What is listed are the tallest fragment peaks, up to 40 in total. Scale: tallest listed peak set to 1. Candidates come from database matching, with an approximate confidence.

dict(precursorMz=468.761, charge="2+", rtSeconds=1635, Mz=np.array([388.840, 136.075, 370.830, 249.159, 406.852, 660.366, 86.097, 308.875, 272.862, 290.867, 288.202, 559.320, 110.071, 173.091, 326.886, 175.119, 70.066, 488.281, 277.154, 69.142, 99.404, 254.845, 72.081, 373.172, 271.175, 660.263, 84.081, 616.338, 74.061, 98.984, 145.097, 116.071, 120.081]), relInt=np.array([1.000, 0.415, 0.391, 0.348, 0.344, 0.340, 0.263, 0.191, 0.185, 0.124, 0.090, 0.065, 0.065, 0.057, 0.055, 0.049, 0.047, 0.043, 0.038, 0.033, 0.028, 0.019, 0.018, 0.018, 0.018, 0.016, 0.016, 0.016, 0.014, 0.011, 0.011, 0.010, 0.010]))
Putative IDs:
- YITAAELR (prob. 0.99)
Mods: none; Formula: C42H69N11O13; Calculated monoisotopic mass: 935.5076 Da; Bond coverage: 5 of 7; Residues the ladder does not order: Y1-I2, A5-E6
Peak annotations: 175.12 is y1 +R; 288.20 is y2 +L; 488.28 is y4 +AE; 559.32 is y5 +A; 660.37 is y6 +T; 277.15 is b2 +YI; 271.18 is y2-NH3; 249.16 is a2; 373.17 is internal-TAAE; 74.06 is imm(T); 86.10 is imm(L/I); 136.08 is imm(Y)

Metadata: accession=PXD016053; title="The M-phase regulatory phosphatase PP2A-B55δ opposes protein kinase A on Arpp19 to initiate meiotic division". The specimen is from Xenopus laevis. The proteins had been digested by trypsin. The spectra were recorded on Q Exactive Plus.